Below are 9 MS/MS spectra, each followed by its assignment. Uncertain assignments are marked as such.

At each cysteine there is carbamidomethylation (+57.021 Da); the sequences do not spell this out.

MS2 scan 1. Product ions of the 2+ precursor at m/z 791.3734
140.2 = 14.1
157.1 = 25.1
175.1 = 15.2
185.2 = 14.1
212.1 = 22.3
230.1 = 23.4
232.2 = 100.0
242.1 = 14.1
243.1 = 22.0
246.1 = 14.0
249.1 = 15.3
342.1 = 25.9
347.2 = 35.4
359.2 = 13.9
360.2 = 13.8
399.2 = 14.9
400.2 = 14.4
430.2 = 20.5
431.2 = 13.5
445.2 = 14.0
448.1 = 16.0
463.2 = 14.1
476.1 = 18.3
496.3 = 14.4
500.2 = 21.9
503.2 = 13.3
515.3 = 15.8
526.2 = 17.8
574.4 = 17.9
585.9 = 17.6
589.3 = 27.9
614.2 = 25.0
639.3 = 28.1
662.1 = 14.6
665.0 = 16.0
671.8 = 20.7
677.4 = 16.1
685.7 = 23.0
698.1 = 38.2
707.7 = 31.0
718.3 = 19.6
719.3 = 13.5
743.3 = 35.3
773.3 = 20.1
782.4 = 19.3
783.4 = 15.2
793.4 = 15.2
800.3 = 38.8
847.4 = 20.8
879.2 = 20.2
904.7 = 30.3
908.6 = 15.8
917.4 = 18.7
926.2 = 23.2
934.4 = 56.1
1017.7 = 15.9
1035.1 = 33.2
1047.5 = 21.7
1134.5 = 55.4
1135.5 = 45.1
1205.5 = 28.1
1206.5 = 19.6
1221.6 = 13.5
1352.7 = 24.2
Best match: QTFASISEELEN[+0.9840]GR (99%)
Elemental formula: C66H104N18O27
Precursor error: +0.3 ppm
Cleavages seen: 12 of 13
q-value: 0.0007
Protein: TauD/TfdA-like domain-containing protein (Tery_3125, Q10ZR7)
Marked peaks: 157.1 = y(1)-H2O, 175.1 = y(1), 212.1 = b(2)-H2O, 230.1 = b(2), 232.2 = y(2), 347.2 = y(3), 359.2 = b(3)-H2O, 430.2 = b(4)-H2O, 448.1 = b(4), 476.1 = y(4), 589.3 = y(5), 718.3 = y(6), 782.4 = precursor-H2O 2+, 847.4 = y(7), 917.4 = y(8)-NH3, 934.4 = y(8), 1047.5 = y(9), 1134.5 = y(10), 1135.5 = y(10) iso1, 1205.5 = y(11), 1206.5 = y(11) iso1, 1352.7 = y(12)

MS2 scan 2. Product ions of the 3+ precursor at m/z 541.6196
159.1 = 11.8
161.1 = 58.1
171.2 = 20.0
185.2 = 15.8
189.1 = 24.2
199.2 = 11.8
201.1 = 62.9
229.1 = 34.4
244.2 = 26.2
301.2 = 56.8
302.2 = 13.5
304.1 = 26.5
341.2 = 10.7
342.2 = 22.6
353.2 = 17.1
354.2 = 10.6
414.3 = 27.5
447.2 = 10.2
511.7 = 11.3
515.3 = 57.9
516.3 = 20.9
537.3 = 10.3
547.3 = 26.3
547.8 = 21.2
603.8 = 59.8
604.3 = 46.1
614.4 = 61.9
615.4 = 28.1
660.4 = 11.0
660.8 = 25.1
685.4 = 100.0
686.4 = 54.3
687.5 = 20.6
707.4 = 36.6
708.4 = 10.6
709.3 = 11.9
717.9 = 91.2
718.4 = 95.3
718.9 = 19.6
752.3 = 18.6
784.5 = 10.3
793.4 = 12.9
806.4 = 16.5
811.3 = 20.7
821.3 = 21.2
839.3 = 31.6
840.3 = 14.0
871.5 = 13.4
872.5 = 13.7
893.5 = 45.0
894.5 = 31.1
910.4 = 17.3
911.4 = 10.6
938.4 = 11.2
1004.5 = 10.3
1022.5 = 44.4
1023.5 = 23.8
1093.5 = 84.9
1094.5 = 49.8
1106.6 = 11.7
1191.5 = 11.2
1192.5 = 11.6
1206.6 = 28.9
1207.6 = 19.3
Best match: GMDILAESVAVTLGPK + a sodium ion in place of a proton (+21.982 Da) (site open) (90%)
Protein: Chaperonin GroEL 2 (groEL2, Q10WQ4)
Marked peaks: 161.1 = a(2), 189.1 = b(2), 244.2 = y(2), 301.2 = y(3), 304.1 = b(3), 414.3 = y(4), 511.7 = y(10) 2+, 515.3 = y(5), 516.3 = y(5) iso1, 547.3 = y(11) 2+, 603.8 = y(12) 2+, 614.4 = y(6), 615.4 = y(6) iso1, 660.8 = y(13) 2+, 685.4 = y(7), 686.4 = y(7) iso1, 718.4 = y(14) 2+, 752.3 = b(7), 784.5 = y(8), 821.3 = b(8)-H2O, 839.3 = b(8), 840.3 = b(8) iso1, 871.5 = y(9), 938.4 = b(9), 1004.5 = y(10)-H2O, 1022.5 = y(10), 1023.5 = y(10) iso1, 1093.5 = y(11), 1094.5 = y(11) iso1, 1191.5 = b(12)-H2O, 1206.6 = y(12), 1207.6 = y(12) iso1

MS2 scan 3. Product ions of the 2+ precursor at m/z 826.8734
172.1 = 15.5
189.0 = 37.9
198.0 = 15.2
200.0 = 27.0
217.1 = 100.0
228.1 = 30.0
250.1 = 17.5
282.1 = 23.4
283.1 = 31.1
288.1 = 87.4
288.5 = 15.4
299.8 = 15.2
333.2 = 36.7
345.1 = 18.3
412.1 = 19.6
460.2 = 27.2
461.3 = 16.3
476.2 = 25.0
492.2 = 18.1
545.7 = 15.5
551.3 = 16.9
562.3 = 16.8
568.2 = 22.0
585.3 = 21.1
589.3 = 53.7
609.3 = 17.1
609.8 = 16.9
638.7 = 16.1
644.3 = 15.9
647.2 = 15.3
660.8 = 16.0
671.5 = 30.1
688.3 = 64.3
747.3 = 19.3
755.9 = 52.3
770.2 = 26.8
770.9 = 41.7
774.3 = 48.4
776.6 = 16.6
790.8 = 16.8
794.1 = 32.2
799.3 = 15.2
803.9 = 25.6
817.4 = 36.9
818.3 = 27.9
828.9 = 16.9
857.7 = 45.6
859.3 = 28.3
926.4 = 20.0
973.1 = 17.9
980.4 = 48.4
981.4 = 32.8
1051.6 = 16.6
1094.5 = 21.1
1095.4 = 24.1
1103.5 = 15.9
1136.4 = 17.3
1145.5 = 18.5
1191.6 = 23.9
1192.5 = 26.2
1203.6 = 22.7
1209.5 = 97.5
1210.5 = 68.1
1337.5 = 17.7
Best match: SEVQNN[+0.9840]YEVEGDLR (50%); alternatively SEVQN[+0.9840]NYEVEGDLR (45%)
Localization is not certain.
Protein: Small ribosomal subunit protein uS13 (rpsM, Q110C9)
Marked peaks (best match): 189.0 = a(2), 200.0 = b(2)-NH3, 217.1 = b(2), 288.1 = a(3) or y(2), 460.2 = y(4), 589.3 = y(5), 688.3 = y(6), 817.4 = y(7), 980.4 = y(8), 981.4 = y(8) iso1, 1095.4 = y(9), 1192.5 = y(10)-NH3, 1209.5 = y(10), 1210.5 = y(10) iso1, 1337.5 = y(11)

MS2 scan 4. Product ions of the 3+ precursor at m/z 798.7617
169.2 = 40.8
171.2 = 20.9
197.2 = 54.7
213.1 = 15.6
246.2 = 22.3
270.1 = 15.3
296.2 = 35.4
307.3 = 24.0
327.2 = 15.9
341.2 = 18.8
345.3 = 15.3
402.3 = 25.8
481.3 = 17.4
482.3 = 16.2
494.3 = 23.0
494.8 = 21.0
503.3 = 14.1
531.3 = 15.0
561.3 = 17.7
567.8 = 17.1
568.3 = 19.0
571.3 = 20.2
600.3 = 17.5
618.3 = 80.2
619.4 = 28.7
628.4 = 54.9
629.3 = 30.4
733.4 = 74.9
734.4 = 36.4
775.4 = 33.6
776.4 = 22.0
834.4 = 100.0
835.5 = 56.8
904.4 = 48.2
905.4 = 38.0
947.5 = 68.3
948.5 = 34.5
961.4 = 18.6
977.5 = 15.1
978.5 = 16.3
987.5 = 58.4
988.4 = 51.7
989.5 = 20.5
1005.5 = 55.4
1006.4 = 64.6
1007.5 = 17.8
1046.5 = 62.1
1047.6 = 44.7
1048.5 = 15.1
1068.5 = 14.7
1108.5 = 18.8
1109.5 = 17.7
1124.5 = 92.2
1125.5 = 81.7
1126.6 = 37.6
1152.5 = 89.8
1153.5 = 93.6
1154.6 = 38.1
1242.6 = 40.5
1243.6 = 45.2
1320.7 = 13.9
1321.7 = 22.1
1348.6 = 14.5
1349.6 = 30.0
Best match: RLPNFFETFPVVLTN[+0.9840]SEGVVK (99%)
Elemental formula: C112H172N26O32
Precursor error: +0.1 ppm
Cleavages seen: 17 of 20
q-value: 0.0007
Protein: Photosystem II CP47 reaction center protein (psbB, Q10VU0)
Marked peaks: 246.2 = y(2), 270.1 = b(2), 327.2 = y(3)-H2O, 345.3 = y(3), 402.3 = y(4), 481.3 = b(4), 503.3 = b(8) 2+, 531.3 = y(5), 600.3 = y(6)-H2O, 618.3 = y(6), 619.4 = y(6) iso1, 628.4 = b(5), 733.4 = y(7), 734.4 = y(7) iso1, 775.4 = b(6), 776.4 = b(6) iso1, 834.4 = y(8), 835.5 = y(8) iso1, 904.4 = b(7), 947.5 = y(9), 948.5 = y(9) iso1, 977.5 = a(8), 987.5 = b(8)-H2O, 1005.5 = b(8), 1046.5 = y(10), 1047.6 = y(10) iso1, 1124.5 = b(20) 2+, 1152.5 = b(9), 1242.6 = y(12), 1348.6 = b(11)

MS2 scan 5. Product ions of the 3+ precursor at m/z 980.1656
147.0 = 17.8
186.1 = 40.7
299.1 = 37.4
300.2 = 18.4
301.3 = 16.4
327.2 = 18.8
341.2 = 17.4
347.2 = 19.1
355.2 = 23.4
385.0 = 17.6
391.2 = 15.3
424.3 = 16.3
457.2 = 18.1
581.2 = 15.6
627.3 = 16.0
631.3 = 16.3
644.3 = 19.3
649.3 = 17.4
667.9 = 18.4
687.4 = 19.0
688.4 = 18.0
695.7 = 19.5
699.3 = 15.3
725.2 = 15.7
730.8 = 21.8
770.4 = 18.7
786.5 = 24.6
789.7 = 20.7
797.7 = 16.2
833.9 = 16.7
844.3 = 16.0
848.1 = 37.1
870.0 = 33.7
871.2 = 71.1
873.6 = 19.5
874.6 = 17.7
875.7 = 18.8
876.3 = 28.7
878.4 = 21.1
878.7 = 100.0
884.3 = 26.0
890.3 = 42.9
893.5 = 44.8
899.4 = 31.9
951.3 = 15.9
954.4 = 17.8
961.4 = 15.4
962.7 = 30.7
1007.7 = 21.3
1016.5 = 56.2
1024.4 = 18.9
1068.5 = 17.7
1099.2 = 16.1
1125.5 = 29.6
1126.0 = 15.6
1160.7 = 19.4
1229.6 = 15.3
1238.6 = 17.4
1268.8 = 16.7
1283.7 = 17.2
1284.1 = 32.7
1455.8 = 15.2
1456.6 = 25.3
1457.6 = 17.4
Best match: ANLLYNLPDNPEKPEAGNYHNLLEAK as its M+1 isotope (85%)
Elemental formula: C131H201N35O42
Cleavages seen: 11 of 25
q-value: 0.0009
Protein: TPR repeat (Tery_3364, Q10Z58)
Marked peaks: 147.0 = y(1), 186.1 = b(2), 299.1 = b(3), 347.2 = y(3), 687.4 = y(6), 848.1 = y(15)-H2O 2+, 890.3 = b(16) 2+, 899.4 = b(8), 962.7 = y(17) 2+, 1068.5 = y(19) 2+, 1126.0 = b(20) 2+, 1229.6 = y(11), 1455.8 = y(13)

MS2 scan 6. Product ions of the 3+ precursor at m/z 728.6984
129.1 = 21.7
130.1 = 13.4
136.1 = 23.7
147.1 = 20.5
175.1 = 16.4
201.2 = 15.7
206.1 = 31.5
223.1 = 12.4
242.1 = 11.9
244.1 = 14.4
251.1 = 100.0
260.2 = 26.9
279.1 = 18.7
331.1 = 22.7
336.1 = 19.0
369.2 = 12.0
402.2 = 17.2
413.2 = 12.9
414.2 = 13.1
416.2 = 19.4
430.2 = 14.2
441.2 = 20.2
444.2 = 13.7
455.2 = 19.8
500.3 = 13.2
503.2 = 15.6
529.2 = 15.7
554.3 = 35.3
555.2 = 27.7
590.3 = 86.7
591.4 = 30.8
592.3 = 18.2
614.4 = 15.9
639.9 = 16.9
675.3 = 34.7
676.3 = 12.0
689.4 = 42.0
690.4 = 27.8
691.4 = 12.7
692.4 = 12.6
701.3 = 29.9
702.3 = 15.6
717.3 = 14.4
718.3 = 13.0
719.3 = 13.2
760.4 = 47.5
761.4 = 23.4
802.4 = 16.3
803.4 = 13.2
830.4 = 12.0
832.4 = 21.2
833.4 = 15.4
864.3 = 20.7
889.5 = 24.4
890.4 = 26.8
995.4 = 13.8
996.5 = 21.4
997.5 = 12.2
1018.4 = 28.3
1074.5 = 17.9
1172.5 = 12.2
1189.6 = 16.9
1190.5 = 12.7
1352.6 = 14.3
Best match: MFGFVHLYN[+0.9840]GQEAVSSGVIK (90%); alternatively MFGFVHLYNGQ[+0.9840]EAVSSGVIK (5%)
Localization is not certain.
Elemental formula: C100H150N24O29S
Precursor error: +0.6 ppm
Cleavages seen: 15 of 19
Protein: Pyruvate dehydrogenase E1 component subunit alpha (pdhA, Q10UV4)
Marked peaks (best match): 129.1 = y(1)-H2O, 136.1 = imm(Y), 147.1 = y(1), 242.1 = y(2)-H2O or b(4) 2+, 251.1 = a(2), 260.2 = y(2), 279.1 = b(2), 336.1 = b(3), 416.2 = y(4), 455.2 = a(4), 500.3 = y(10)-H2O 2+, 503.2 = y(5), 554.3 = a(5), 590.3 = y(6), 591.4 = y(6) iso1, 689.4 = y(7), 701.3 = b(6)-H2O, 702.3 = b(6)-H2O iso1, 719.3 = b(6), 760.4 = y(8), 761.4 = y(8) iso1, 802.4 = y(15) 2+, 832.4 = b(7), 889.5 = y(9), 995.4 = b(8), 1074.5 = y(11), 1172.5 = y(12)-NH3, 1189.6 = y(12), 1190.5 = y(12) iso1, 1352.6 = y(13)

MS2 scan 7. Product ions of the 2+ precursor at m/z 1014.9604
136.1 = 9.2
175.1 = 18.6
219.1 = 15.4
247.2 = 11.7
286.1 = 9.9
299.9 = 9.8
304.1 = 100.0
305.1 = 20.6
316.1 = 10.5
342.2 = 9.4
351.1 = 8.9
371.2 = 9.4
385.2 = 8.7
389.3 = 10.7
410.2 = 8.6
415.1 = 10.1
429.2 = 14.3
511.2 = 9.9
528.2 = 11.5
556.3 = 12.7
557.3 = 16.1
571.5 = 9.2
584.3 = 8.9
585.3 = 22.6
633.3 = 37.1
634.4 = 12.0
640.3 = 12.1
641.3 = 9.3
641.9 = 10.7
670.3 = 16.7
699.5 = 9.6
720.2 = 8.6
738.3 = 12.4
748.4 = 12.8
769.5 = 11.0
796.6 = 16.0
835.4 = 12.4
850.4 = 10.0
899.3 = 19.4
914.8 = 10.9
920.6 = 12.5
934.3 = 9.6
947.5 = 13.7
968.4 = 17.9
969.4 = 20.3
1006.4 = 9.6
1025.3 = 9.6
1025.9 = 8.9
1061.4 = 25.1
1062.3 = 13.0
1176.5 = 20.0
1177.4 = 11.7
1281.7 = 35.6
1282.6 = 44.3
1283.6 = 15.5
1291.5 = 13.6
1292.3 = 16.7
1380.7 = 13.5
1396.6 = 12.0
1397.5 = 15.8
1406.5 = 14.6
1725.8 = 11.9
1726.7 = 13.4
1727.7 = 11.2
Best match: FVGLALDDDNQADLTDER with a sodium ion in place of a proton (+21.982 Da) (unlocalised) (90%)
Protein: Flavodoxin (fld, O52659)
Marked peaks: 175.1 = y(1), 219.1 = a(2), 247.2 = b(2), 286.1 = b(3)-H2O or y(2)-H2O, 304.1 = y(2) or b(3), 389.3 = a(4), 633.3 = y(5), 634.4 = y(5) iso1, 738.3 = b(7), 748.4 = y(6), 835.4 = b(8)-H2O, 947.5 = y(8), 968.4 = b(9), 1061.4 = y(9), 1062.3 = y(9) iso1, 1176.5 = y(10), 1177.4 = y(10) iso1, 1281.7 = b(12), 1291.5 = y(11), 1396.6 = b(13), 1725.8 = y(15) or b(16)

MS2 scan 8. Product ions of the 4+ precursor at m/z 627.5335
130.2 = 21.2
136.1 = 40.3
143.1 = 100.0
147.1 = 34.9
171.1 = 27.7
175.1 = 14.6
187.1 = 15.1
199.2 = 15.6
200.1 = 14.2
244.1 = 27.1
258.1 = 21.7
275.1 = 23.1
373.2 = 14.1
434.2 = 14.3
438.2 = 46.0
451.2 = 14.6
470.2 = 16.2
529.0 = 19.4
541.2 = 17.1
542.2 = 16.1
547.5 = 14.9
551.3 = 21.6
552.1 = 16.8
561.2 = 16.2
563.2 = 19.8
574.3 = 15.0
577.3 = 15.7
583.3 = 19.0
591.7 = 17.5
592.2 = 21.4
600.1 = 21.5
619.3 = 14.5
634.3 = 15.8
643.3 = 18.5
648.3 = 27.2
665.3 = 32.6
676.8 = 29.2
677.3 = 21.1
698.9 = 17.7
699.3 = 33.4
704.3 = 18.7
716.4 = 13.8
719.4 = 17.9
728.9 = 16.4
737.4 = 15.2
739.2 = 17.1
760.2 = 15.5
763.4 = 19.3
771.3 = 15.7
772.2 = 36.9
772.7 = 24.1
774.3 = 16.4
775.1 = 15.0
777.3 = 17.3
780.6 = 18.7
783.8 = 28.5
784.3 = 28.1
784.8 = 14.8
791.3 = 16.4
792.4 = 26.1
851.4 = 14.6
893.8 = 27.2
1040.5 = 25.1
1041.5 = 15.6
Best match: GIATAHDFETHDGMTEENLYQK (99%)
Elemental formula: C107H159N29O39S
Precursor error: -0.9 ppm
Cleavages seen: 6 of 21
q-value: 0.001
Protein: Photosystem I P700 chlorophyll a apoprotein A2 (psaB, Q10VT8)
Marked peaks: 136.1 = imm(Y), 143.1 = a(2), 147.1 = y(1), 171.1 = b(2), 258.1 = y(2)-NH3, 275.1 = y(2), 438.2 = y(3), 551.3 = y(4) or b(6), 648.3 = b(12) 2+ or b(7)-H2O, 665.3 = y(5), 676.8 = b(13) 2+, 777.3 = y(6)-NH3, 783.8 = y(13) 2+ or b(15)-H2O 2+

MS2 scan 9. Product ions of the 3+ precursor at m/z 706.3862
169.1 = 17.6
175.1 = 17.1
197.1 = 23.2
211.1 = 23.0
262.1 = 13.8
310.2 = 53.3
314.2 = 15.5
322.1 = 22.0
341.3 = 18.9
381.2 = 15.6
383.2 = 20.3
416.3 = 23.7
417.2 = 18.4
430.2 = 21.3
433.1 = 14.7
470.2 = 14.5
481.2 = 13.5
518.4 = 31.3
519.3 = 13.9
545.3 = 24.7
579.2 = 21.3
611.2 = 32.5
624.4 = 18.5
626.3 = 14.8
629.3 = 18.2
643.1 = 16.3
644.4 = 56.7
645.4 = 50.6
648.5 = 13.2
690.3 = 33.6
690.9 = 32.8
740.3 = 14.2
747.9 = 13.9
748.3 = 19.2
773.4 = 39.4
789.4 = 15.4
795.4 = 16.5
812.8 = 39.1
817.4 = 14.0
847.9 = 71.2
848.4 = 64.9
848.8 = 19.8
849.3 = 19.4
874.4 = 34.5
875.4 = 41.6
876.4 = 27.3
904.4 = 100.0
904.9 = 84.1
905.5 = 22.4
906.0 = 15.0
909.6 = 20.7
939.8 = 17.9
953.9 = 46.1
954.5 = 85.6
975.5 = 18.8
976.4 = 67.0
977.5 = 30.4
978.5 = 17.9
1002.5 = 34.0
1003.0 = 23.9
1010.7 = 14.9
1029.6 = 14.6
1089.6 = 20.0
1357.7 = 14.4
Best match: LPVIAEDLGVITTEVEQLR with a sodium ion in place of a proton (+21.982 Da); the site is not settled (90%)
Protein: 4-alpha-glucanotransferase (Tery_1296, Q116E8)
Marked peaks: 175.1 = y(1), 211.1 = b(2), 310.2 = b(3), 416.3 = y(3), 545.3 = y(4), 626.3 = y(5)-H2O, 644.4 = y(5), 773.4 = y(6), 812.8 = y(14) 2+, 847.9 = y(15) 2+, 874.4 = y(7), 904.4 = y(16) 2+, 954.5 = y(17) 2+, 975.5 = y(8), 1002.5 = y(18) 2+, 1029.6 = b(10), 1357.7 = y(12)

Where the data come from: Sampled organism(s): Trichodesmium erythraeum IMS101. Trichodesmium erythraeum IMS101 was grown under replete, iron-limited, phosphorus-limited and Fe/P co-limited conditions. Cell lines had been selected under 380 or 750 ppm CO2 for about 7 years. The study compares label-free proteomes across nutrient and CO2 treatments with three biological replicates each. Experimental condition: strain: IMS101. The protein sample was treated with trypsin for digestion. The measurements were made on Orbitrap Fusion. Fragments were measured at unit resolution, so match them within 0.5 m/z.